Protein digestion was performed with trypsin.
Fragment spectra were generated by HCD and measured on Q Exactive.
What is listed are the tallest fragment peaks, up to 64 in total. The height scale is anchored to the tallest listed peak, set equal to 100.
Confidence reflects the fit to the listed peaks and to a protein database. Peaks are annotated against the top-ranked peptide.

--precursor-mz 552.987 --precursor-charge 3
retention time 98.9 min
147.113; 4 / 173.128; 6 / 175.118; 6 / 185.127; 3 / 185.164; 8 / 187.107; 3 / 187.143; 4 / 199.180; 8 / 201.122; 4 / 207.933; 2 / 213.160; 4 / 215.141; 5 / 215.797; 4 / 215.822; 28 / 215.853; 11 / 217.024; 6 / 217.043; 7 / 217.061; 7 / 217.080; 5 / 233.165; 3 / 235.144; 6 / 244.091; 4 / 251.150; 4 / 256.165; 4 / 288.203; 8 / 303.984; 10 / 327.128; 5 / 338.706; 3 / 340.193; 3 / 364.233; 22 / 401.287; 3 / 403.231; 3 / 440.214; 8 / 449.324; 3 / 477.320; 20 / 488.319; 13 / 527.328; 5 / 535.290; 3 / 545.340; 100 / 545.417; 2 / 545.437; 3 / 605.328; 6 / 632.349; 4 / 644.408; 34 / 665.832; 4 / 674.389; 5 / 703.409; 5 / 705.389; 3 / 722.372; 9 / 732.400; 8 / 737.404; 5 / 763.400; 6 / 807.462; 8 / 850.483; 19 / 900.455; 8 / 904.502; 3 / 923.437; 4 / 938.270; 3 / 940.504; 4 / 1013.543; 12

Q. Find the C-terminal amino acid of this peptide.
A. Arginine, R.

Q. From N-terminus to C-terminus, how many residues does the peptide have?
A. The peptide has 14 residues.

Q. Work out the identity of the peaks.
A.
* 175.12 = y1
* 288.20 = y2
* 401.29 = y3
* 488.32 = y4
* 545.34 = y5
* 644.41 = y6
* 807.46 = y7
* 364.23 = b3
* 477.32 = b4
* 703.41 = b6
* 850.48 = b7
* 1013.54 = b8
* 527.33 = y5-H2O
* 199.18 = a2
* 449.32 = a4
* 173.13 = int(SI-CO)
* 201.12 = int(SI)
* 251.15 = int(LH)

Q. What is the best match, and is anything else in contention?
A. ILHIPEFYVGSILR
How sure: very high
Other possibilities: none in contention